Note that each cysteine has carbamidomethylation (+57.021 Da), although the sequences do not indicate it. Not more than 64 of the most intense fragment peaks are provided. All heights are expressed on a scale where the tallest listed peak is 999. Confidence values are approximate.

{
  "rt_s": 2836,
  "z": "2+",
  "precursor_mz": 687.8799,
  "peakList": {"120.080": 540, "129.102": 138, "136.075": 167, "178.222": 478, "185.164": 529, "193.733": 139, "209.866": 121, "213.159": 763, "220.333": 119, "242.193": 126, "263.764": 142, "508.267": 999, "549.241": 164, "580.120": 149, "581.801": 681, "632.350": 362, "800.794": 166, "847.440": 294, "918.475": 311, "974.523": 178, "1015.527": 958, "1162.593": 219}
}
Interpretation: IVFPANTPVNFR (90%)
PTMs: none; Molecular formula: C65H99N17O16; Calculated monoisotopic mass: 1373.7456 Da; Precursor error: -0.2 ppm; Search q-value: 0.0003; Neutral mass: 1373.745 Da
Explained peaks:
* 120.080 = imm(F)
* 185.164 = a2
* 213.159 = b2
* 508.267 = y9²⁺
* 581.801 = y10²⁺
* 632.350 = y5
* 847.440 = y7
* 918.475 = y8
* 1015.527 = y9
* 1162.593 = y10

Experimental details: The protein sample was treated with trypsin for digestion. Fragmentation was carried out by HCD, with Orbitrap Fusion Lumos as the instrument.